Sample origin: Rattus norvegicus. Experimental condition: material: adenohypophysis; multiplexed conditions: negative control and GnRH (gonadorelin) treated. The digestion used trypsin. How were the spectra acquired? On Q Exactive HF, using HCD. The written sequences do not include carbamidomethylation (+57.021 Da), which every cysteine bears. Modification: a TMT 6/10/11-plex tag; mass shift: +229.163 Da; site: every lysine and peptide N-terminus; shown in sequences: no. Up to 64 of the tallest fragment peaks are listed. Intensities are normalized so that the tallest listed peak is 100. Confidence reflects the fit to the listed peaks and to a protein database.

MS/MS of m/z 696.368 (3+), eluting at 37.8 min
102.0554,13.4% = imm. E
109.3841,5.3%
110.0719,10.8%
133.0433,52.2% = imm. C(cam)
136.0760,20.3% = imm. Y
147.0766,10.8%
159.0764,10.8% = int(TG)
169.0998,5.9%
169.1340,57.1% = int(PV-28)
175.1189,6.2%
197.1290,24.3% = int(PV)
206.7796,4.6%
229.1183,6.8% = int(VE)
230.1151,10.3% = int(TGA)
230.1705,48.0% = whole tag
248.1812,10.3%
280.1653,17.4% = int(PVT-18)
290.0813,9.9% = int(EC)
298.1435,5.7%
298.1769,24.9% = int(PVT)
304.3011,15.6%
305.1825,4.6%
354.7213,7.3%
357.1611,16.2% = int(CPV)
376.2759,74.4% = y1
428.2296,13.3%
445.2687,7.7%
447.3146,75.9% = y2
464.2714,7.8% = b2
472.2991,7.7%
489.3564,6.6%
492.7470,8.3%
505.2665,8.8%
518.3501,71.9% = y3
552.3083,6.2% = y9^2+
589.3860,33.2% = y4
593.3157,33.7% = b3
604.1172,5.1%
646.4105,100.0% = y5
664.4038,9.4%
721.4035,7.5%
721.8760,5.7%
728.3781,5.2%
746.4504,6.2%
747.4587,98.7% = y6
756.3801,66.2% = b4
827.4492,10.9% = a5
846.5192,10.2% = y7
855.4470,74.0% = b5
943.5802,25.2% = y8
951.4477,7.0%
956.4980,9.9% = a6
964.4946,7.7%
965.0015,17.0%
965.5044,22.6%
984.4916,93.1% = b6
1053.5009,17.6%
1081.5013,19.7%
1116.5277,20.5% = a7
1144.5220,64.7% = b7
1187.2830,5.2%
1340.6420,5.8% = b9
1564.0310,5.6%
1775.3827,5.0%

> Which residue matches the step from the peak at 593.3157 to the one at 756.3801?
They sit 163.0644 apart, and that matches tyrosine (Y) (residue mass 163.0633).

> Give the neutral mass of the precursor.
2086.082 Da, i.e. (m/z − 1.00728) × 3.

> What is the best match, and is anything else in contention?
AYEYVECPVTGAAAK
Match confidence: 0.99

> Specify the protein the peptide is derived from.
Holocytochrome c-type synthase (Hccs, D3ZL85), residues 66 to 80.

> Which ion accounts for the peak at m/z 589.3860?
Peak m/z 589.3860 -> y4: the last 4 residues (AAAK), charge 1+.

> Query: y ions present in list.
y1, y2, y3, y4, y5, y6, y7, y8 and y9.

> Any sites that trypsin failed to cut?
Missed sites: 0.